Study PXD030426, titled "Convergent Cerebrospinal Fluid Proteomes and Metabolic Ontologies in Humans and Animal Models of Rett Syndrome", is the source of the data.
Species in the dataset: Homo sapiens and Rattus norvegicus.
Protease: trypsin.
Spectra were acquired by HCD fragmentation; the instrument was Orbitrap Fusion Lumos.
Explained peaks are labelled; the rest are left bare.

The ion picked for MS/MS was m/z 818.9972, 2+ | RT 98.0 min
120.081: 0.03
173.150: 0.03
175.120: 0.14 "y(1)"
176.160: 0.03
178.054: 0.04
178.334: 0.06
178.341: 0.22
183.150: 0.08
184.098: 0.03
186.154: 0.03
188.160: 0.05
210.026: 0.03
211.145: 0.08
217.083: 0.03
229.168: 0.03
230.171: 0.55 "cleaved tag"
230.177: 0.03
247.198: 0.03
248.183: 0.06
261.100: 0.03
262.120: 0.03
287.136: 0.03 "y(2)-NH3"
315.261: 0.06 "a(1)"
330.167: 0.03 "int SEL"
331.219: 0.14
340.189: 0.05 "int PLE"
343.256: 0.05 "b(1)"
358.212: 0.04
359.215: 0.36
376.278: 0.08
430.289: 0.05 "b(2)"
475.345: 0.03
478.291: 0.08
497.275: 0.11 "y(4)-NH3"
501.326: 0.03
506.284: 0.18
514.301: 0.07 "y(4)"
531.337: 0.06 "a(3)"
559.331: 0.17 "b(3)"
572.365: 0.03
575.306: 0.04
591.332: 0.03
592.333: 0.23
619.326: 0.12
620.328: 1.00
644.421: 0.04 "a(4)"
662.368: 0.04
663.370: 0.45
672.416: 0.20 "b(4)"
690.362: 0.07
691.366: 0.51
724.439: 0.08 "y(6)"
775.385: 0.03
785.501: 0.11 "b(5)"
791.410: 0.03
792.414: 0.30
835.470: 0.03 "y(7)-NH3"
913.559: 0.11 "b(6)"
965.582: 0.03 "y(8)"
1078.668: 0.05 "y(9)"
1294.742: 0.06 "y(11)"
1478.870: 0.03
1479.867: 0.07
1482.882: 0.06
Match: (tmt)-LSELIQPLPLER - 99%
Modified residues: a TMT 6/10/11-plex tag on the N-terminus | Molecular formula: C72[13C]4H130N17[15N]O21 | Calculated mass: 1635.9762 Da | Precursor mass error: +2.2 ppm | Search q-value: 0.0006 | Precursor neutral mass: 1635.980 Da